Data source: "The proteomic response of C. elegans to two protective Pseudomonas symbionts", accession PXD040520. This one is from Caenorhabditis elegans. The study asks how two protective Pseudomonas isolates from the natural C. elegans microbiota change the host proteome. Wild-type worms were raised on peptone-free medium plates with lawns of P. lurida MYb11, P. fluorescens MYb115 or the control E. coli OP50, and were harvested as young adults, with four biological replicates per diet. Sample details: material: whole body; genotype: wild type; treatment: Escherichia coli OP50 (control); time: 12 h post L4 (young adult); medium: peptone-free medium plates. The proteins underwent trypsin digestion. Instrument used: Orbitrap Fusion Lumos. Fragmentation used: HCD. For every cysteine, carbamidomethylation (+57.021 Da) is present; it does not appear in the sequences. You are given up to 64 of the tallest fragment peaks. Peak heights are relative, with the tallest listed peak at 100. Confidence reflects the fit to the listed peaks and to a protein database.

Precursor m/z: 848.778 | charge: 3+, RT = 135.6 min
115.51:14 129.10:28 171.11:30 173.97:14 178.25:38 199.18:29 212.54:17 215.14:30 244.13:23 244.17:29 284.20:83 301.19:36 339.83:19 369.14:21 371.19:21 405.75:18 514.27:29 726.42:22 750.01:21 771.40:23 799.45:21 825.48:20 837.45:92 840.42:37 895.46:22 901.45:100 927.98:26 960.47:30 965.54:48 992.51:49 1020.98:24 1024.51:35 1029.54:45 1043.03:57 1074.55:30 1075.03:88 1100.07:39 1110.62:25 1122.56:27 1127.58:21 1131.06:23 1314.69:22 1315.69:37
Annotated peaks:
* 244.17 = y2
* 301.19 = y3
* 901.45 = y8
* 1029.54 = y9
* 1314.69 = y11
* 1131.06 = y19++
* 171.11 = b2
* 284.20 = b3
* 992.51 = b17++
* 1122.56 = b19++
* 129.10 = y1-H2O
* 837.45 = y8-CH4SO
* 965.54 = y9-CH4SO
Interpretation: LGILTEEQFAQWVKPENM[Oxidation]LGPK
Confidence: 90%
Modifications: oxidation on M18; Molecular formula: C116H182N28O34S; Theoretical neutral mass: 2543.3094 Da; Share of listed intensity explained: 42%; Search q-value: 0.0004; Source protein: Probable fumarate hydratase, mitochondrial (fum-1, O17214); Order taken from the database: L1-G2, L4-Q11, W12-V13, P15-N17, M18-L19, P21-K22